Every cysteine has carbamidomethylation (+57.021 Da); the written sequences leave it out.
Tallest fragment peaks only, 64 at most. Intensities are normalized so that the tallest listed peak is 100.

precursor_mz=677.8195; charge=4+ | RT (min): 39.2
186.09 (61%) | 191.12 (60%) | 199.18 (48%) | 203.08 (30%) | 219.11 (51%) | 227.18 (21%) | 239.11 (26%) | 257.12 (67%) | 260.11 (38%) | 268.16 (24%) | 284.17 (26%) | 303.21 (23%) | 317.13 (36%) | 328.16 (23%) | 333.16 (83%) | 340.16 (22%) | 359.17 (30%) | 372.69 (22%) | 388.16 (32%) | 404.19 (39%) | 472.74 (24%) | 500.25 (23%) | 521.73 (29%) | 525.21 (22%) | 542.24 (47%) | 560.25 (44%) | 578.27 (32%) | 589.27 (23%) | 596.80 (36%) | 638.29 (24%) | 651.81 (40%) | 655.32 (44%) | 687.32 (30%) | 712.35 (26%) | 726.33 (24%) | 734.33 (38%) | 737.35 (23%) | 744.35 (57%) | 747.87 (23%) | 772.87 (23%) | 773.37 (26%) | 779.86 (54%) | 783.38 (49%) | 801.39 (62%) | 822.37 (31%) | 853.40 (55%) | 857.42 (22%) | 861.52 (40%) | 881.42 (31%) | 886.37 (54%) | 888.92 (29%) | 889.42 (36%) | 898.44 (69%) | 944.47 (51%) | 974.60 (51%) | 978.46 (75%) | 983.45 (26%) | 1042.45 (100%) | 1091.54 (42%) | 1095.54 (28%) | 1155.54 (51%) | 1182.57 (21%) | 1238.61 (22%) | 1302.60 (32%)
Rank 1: MANAATIAGMAFANAFLGVCHSM(ox)AHK
Certainty: 0.99
Modified residues: oxidation on M23
Error: -0.1 ppm
Observed mass: 2707.249 Da
Matched peaks:
1042.45 → y9
333.16 → internal FAN
978.46 → y9-64
257.12 → internal ANA
801.39 → b9
744.35 → y13^2
853.40 → y15^2
886.37 → y7
779.86 → y14^2
1155.54 → y10
783.38 → b9-18
542.24 → b6-18
560.25 → b6
655.32 → b7-18
1091.54 → y10-64
651.81 → y11^2
404.19 → internal AFAN
260.11 → internal AGM
889.42 → y16^2 13C
317.13 → b3
388.16 → b4
1302.60 → y11
578.27 → y10^2
822.37 → y7-64
687.32 → y12^2
203.08 → b2
521.73 → y9^2
888.92 → y16^2
712.35 → y13-64^2
284.17 → y2
726.33 → y6
747.87 → y14-64^2
328.16 → internal ANAA
589.27 → y5
1238.61 → y11-64

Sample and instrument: Experimental condition: organism: SEM1b microbial consortium (Ruminiclostridium thermocellum, Coprothermobacter proteolyticus, Methanothermobacter thermautotrophicus and others); material: cells from culture; medium: spruce cellulose medium; time: 18 h. Protease used: trypsin. Measured on Q Exactive (HCD).